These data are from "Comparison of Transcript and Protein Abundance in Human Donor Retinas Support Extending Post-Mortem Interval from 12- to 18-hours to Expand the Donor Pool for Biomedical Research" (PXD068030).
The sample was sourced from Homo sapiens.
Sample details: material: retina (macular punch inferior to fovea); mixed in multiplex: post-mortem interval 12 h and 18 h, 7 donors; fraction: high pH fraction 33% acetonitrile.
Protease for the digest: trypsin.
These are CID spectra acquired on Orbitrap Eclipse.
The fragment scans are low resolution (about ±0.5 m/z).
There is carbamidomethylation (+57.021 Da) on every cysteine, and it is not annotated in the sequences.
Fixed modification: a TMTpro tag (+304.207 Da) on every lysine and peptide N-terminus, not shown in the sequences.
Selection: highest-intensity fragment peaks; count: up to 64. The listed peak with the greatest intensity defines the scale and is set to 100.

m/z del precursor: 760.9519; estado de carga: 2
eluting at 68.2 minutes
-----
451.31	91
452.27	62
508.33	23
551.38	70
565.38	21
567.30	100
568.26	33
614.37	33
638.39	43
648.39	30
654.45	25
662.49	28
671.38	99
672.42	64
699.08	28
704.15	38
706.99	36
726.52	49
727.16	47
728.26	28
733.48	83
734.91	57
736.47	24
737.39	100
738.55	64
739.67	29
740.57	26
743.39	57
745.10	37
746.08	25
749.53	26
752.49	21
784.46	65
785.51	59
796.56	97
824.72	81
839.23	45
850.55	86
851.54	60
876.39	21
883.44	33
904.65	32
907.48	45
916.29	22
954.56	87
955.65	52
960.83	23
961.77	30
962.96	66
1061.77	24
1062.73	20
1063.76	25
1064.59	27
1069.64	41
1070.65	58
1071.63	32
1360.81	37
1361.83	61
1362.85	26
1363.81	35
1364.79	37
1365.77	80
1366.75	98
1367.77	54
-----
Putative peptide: FDAVIGYK [almost certain]
PTMs: only the fixed ones
Molecular formula: C60[13C]14H115N11[15N]4O18
Cleavages seen: 7 of 7
Observed mass: 1519.889 Da
Ions assigned:
b(4)+	737.39
b(2)+	567.30
y(3)+	671.38
y(1)+	451.31
y(6)+	954.56
b(5)+	850.55
y(4)+	784.46
b(5)+ isotope	851.54
b(7)+	1070.65
y(6)+ isotope	955.65
b(6)+	907.48
b(3)+	638.39
y(7)+	1069.64
y(2)+	614.37
y(5)+	883.44
b(2)+ isotope	568.26
b(7)+ isotope	1071.63
y(3)-NH3+	654.45